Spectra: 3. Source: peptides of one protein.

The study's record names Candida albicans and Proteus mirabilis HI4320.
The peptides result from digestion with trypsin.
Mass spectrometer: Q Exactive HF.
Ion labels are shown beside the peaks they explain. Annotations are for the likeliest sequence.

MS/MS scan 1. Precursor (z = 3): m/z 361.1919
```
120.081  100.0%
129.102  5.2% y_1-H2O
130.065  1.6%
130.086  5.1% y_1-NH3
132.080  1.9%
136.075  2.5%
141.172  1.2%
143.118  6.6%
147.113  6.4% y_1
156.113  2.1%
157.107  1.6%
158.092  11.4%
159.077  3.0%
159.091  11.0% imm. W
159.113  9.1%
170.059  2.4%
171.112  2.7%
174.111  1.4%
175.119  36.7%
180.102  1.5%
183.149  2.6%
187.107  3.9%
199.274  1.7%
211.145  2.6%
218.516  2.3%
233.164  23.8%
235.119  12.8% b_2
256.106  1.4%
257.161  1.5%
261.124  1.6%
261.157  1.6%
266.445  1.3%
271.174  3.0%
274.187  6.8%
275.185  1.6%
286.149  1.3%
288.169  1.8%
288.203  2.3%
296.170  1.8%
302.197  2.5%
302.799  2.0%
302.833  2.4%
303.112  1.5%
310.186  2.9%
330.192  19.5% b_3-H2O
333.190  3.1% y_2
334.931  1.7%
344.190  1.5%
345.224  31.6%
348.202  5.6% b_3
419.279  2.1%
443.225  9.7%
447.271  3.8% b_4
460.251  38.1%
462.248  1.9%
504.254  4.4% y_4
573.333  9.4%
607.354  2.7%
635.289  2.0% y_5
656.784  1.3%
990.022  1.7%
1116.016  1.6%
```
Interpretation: HPLVMGNWK - 99%

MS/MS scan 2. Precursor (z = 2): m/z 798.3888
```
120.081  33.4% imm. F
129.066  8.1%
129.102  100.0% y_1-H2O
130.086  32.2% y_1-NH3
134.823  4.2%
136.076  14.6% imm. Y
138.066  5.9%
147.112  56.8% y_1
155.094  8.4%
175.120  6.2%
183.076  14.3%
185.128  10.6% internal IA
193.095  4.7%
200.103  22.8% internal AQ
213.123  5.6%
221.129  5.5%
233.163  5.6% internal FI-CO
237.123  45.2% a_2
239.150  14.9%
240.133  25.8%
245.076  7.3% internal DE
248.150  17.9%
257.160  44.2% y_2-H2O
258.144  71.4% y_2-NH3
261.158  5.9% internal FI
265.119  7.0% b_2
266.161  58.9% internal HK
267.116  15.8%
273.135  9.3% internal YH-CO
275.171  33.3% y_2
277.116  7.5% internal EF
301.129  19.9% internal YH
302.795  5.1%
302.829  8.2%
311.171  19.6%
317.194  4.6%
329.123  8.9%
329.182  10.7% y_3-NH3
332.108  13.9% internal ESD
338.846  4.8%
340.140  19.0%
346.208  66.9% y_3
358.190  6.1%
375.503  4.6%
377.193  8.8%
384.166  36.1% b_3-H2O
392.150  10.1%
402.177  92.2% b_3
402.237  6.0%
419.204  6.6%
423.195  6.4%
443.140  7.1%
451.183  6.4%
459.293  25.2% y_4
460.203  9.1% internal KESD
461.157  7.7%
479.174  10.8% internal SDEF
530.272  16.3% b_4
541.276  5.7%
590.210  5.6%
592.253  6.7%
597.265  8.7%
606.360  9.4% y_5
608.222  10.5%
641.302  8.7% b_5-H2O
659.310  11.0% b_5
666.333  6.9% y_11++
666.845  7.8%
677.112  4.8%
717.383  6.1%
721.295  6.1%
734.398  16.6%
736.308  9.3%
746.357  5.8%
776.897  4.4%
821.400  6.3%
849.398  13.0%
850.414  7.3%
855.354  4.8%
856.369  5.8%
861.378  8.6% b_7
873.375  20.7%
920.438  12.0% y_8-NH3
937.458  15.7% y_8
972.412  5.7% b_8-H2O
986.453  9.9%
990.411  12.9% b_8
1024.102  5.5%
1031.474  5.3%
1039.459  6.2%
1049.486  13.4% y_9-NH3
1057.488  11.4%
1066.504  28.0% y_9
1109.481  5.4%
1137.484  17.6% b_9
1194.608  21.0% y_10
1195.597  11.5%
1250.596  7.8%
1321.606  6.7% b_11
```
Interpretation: TYHKESDEFIAQK - 99%

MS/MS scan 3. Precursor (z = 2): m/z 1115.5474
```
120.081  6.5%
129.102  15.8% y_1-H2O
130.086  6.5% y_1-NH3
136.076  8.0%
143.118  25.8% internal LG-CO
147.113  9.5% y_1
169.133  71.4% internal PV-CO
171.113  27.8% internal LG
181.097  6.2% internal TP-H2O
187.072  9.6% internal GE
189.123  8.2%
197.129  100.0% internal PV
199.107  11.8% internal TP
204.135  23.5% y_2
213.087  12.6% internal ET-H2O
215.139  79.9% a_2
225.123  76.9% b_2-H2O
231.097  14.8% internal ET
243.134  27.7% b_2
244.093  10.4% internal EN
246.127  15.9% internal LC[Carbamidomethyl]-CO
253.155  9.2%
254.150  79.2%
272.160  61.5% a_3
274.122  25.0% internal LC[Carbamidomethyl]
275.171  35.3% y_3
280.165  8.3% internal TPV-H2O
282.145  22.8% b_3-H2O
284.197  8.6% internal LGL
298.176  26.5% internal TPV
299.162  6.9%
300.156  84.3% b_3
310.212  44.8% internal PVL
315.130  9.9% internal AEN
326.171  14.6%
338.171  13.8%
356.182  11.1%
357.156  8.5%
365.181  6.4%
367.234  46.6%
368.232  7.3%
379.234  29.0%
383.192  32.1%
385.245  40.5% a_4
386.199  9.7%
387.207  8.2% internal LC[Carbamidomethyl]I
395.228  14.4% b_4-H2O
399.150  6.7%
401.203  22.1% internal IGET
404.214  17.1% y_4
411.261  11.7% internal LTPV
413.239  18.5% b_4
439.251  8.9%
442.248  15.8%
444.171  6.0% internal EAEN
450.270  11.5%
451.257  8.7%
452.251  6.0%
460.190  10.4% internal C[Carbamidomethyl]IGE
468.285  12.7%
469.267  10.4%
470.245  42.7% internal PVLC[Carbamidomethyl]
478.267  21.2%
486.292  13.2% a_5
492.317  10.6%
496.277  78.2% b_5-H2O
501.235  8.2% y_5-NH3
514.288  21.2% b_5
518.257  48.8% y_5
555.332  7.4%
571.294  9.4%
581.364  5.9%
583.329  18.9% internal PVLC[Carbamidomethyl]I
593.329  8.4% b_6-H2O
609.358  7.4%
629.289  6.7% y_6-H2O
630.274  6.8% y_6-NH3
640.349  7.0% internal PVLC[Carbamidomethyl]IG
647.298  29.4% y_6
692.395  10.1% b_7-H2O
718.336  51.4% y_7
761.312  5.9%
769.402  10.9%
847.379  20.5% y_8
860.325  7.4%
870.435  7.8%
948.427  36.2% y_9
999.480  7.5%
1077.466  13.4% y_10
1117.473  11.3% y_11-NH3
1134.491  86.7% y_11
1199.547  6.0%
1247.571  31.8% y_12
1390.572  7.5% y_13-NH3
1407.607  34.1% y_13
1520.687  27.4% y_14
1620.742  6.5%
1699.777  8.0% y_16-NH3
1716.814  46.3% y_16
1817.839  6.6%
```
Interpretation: ELGLTPVLC[Carbamidomethyl]IGETEAENEAGK - 99%

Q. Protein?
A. Triosephosphate isomerase (tpiA, B4F161, Proteus mirabilis).

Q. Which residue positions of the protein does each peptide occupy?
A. HPLVMGNWK (3-11), TYHKESDEFIAQK (100-112), ELGLTPVLCIGETEAENEAGK (118-138).

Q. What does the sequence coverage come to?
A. Of 256 residues, they cover 43 (17%).